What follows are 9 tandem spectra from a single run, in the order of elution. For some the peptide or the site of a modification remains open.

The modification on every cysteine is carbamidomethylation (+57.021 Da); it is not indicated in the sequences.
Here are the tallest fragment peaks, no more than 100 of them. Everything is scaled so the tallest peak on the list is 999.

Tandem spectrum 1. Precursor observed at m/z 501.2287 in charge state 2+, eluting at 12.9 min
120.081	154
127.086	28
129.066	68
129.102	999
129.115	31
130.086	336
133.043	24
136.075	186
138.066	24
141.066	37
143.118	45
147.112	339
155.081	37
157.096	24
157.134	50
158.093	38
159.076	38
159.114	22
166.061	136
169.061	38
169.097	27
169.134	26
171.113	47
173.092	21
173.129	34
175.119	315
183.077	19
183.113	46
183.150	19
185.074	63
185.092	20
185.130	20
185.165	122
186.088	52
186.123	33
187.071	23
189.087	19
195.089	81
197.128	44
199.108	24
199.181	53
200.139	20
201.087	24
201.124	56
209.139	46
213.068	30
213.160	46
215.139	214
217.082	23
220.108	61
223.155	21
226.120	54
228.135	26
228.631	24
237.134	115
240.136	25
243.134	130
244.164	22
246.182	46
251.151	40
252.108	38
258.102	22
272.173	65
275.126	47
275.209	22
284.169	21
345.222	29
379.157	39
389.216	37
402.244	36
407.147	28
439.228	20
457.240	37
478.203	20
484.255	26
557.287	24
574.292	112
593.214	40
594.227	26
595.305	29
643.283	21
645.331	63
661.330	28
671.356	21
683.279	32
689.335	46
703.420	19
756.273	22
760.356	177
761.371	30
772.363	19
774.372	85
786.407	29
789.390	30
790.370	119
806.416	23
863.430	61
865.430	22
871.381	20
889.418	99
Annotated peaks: no assignments
What it could be: unassigned
Observed mass: 1000.443 Da

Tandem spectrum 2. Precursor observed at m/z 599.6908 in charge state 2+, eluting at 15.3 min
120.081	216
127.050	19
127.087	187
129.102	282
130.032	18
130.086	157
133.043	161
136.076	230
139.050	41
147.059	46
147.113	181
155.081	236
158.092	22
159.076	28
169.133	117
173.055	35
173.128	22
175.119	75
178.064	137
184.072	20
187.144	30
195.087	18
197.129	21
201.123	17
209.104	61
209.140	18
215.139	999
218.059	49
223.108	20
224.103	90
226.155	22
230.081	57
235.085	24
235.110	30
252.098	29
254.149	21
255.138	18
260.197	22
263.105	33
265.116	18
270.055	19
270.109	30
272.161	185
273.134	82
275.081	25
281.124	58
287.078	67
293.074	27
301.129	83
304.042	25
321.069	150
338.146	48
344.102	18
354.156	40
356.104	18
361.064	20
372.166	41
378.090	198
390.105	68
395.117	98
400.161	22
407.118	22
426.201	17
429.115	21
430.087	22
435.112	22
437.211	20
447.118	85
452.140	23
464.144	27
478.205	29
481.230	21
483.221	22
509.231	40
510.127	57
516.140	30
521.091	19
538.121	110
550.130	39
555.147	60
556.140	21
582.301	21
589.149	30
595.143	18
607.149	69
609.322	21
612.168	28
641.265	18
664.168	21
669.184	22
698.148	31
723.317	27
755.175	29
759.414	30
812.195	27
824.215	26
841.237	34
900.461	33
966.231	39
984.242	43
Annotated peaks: y2 (215.14) | y3 (272.16) | b2 (321.07) | b3 (378.09) | b4 (538.12) | b5 (698.15) | b6 (755.18) | b7 (812.20) | b9 (984.24) | y2-H2O (197.13) | y3-H2O (254.15) | y5-H2O (426.20) | y6-H2O (483.22) | b9-H2O (966.23) | a1 (133.04) | a2 (293.07) | a4 (510.13) | int(DGP) (270.11) | int(CGG) (275.08) | int(CGGD) (390.11) | int(GCCG) (435.11)
What it could be:
1. CCGCCGGDGPV, probability 99%
Elemental formula: C42H67N15O18S4 | Mass error: -0.1 ppm | Protein match: Transmembrane 4 L six family member 4 (TM4SF4, E1C345) | Position in protein: 191-201 | Observed mass: 1197.367 Da | Order taken from the database: P10-V11

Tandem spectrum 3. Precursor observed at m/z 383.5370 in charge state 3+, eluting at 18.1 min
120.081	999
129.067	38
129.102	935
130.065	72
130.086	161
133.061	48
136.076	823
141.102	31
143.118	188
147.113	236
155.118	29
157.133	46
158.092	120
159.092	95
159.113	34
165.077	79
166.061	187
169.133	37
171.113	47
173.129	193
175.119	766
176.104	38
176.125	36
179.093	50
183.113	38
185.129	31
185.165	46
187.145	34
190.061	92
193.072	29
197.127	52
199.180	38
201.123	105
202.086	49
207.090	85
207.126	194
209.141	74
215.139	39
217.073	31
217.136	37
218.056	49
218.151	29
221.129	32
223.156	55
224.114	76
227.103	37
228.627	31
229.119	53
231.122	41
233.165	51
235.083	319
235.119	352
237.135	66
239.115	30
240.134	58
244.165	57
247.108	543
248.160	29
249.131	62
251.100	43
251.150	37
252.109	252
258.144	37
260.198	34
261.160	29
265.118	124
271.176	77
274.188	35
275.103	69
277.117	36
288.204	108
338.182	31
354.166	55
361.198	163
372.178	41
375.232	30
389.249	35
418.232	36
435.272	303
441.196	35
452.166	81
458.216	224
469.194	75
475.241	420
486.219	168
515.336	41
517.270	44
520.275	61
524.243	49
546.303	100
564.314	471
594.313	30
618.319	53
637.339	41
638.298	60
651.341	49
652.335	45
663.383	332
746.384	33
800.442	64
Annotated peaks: no assignments
What it could be: no confident match
Observed mass: 1147.589 Da

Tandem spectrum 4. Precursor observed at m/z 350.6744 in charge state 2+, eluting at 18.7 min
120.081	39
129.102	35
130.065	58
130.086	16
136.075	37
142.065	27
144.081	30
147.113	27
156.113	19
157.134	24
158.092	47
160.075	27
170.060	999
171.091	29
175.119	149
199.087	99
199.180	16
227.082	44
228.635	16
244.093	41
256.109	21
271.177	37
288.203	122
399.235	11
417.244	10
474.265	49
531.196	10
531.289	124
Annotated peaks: no assignments
What it could be: no peptide assigned
Observed mass: 699.334 Da

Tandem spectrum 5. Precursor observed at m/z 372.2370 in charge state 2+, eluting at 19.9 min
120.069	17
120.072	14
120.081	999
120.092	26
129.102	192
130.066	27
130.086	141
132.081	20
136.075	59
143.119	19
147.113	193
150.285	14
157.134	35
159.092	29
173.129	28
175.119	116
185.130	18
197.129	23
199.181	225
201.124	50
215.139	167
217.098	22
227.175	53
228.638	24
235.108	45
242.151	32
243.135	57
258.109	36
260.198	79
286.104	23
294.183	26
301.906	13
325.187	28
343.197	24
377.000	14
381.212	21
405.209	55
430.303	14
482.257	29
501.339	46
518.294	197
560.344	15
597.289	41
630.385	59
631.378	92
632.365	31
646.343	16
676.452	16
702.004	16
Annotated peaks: y1 (147.11) | y2 (260.20) | y4 (430.30) | y5 (501.34) | y6 (630.39) | b2 (243.14) | y1-H2O (129.10) | y1-NH3 (130.09) | a2 (215.14) | int(AVA) (242.15)
What it could be:
1. LEAVALK, probability 80%
Observed mass: 742.459 Da

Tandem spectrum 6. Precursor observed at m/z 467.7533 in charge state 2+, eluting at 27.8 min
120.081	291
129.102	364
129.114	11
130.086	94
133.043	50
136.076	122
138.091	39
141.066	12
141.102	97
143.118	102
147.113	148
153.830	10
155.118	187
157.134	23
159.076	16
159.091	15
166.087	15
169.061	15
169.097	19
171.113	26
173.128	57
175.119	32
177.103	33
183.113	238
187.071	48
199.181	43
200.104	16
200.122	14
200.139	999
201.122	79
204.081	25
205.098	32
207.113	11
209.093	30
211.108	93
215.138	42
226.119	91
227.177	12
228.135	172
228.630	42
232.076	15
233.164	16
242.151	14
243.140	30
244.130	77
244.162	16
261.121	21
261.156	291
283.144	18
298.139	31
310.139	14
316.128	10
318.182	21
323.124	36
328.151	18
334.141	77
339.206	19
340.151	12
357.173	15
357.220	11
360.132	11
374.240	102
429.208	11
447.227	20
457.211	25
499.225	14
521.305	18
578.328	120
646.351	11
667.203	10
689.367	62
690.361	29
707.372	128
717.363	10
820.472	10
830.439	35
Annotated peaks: y1 (147.11) | y2 (261.16) | y3 (374.24) | y4 (521.31) | y5 (578.33) | y6 (707.37) | b2 (228.14) | b3 (357.17) | y1-H2O (129.10) | y1-NH3 (130.09) | y2-NH3 (244.13) | y6-H2O (689.37) | b2-NH3 (211.11) | b3-NH3 (340.15) | a2 (200.14) | int(EG-CO) (159.08) | int(EG-H2O) (169.06) | int(GF-CO) (177.10) | int(EG) (187.07) | int(GF) (205.10) | int(EGF-H2O) (316.13) | int(GFL) (318.18) | int(EGF) (334.14) | int(LEGF) (447.23) | imm. F (120.08)
What it could be:
1. NLEGFLNK, probability 98%
Elemental formula: C42H67N11O13 | Mass error: +0.1 ppm | Protein match: Sodium/potassium-transporting ATPase subunit beta-1 (ATP1B1, P08251) | Position in protein: 105-112 | Observed mass: 933.492 Da | Order taken from the database: N1-L2

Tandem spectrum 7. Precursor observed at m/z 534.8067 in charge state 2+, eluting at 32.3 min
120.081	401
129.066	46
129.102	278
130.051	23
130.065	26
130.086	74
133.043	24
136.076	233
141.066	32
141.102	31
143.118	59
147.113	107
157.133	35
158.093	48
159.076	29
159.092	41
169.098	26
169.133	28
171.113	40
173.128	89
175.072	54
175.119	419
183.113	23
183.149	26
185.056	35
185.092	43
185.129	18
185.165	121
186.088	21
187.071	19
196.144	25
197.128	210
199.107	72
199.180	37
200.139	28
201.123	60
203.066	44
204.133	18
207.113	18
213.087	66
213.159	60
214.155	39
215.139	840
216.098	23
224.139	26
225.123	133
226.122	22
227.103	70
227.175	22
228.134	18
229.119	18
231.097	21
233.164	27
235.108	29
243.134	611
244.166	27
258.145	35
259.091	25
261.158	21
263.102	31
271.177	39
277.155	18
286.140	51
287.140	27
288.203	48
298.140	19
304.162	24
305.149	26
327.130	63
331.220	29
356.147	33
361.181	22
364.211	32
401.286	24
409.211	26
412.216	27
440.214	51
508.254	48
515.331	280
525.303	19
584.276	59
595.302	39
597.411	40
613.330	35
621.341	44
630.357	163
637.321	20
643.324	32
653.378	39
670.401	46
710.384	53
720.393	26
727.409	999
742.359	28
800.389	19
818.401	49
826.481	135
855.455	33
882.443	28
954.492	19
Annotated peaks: y1 (175.12) | y2 (288.20) | y3 (401.29) | y4 (515.33) | y5 (630.36) | y6 (727.41) | y6++ (364.21) | y7 (826.48) | b2 (243.13) | y1-NH3 (158.09) | y2-NH3 (271.18) | y5-NH3 (613.33) | y6-NH3 (710.38) | b2-H2O (225.12) | a2 (215.14) | int(VP-CO) (169.13) | int(PD-CO) (185.09) | int(LV-CO) (185.17) | int(VP) (197.13) | int(LL-CO) (199.18) | int(NL-CO) (200.14) | int(PD) (213.09) | int(LV) (213.16) | int(LL) (227.18) | int(NL) (228.13) | int(PDN) (327.13) | int(PDNL) (440.21)
What it could be:
1. ELVPDNLLR, probability 99%
Elemental formula: C47H81N13O15 | Mass error: +1.3 ppm | Protein match: Myosin VIIB (MYO7B, A0A8V0ZXA1) | Position in protein: 2008-2016 | Observed mass: 1067.599 Da | Order taken from the database: E1-L2

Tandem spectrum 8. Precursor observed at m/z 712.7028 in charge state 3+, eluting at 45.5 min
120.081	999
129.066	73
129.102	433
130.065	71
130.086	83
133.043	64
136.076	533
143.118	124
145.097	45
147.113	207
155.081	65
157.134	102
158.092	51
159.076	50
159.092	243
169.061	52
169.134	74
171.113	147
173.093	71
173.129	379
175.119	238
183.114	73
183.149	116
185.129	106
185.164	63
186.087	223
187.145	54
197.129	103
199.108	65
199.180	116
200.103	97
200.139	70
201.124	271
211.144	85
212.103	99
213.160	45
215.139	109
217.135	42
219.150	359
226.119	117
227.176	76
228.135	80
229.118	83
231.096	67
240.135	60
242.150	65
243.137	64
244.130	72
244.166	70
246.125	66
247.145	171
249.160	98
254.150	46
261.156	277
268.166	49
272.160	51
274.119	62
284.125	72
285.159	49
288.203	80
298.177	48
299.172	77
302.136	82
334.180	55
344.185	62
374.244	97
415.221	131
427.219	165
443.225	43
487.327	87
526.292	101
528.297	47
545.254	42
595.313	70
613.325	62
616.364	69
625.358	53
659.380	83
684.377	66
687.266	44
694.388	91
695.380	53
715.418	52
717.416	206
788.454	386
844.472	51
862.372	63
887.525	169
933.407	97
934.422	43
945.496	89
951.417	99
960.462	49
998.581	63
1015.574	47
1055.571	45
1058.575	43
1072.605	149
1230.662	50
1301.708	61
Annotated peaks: no assignments
What it could be: no reliable match
Observed mass: 2135.087 Da

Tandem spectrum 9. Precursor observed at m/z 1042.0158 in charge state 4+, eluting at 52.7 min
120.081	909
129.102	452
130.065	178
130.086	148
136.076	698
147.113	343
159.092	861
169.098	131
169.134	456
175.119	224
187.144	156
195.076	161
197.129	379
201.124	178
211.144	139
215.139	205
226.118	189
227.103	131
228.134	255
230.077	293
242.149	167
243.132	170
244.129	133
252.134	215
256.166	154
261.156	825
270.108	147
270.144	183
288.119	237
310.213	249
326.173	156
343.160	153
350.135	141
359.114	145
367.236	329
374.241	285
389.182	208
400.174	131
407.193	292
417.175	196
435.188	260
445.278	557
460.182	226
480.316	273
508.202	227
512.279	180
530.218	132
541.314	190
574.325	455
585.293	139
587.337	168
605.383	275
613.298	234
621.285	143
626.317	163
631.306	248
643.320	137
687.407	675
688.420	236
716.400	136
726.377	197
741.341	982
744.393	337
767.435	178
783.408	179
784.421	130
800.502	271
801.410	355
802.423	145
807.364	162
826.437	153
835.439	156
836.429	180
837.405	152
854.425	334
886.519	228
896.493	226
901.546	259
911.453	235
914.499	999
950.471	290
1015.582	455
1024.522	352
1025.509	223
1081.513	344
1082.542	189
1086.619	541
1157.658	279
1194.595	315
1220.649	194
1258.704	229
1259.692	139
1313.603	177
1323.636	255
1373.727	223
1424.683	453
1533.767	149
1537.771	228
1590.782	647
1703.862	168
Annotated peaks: no assignments
What it could be: none found
Observed mass: 4164.034 Da

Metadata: Sample from Gallus gallus. The sample was digested using trypsin. How were the spectra acquired? On Q Exactive HF, using HCD.